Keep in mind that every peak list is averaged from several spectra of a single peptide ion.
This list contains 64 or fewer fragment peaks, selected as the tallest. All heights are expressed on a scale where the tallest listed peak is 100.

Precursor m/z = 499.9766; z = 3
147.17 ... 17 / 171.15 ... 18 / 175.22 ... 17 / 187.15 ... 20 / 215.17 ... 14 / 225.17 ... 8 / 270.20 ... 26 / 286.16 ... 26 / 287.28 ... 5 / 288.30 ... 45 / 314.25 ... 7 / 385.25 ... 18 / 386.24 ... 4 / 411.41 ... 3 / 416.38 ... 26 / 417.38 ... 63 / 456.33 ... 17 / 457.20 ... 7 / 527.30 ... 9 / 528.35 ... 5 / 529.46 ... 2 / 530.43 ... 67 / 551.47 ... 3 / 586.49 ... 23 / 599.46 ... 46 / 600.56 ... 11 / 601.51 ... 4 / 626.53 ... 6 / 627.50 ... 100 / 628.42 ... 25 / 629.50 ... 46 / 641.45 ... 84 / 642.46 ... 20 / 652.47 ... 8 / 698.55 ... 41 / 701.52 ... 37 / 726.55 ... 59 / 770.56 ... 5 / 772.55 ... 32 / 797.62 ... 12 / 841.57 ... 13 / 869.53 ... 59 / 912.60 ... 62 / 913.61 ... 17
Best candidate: FLRPLVADVAVVAK [0.99]
Chemical formula: C71H120N18O17
Monoisotopic mass: 1496.9079 Da
Explained peaks:
y1: 147.17
y4: 416.38
y6: 586.49
y7: 701.52
y8: 772.55
b3: 417.38
b5: 627.50
b5(2+): 314.25
b6: 726.55
b7: 797.62
b8: 912.60
a5: 599.46
a6: 698.55
b5 isotope: 628.42
b8 isotope: 913.61

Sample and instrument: The biological source of the sample is Zea mays. The method of fragmentation was HCD. Low-resolution MS/MS; allow 0.5 m/z on fragment masses.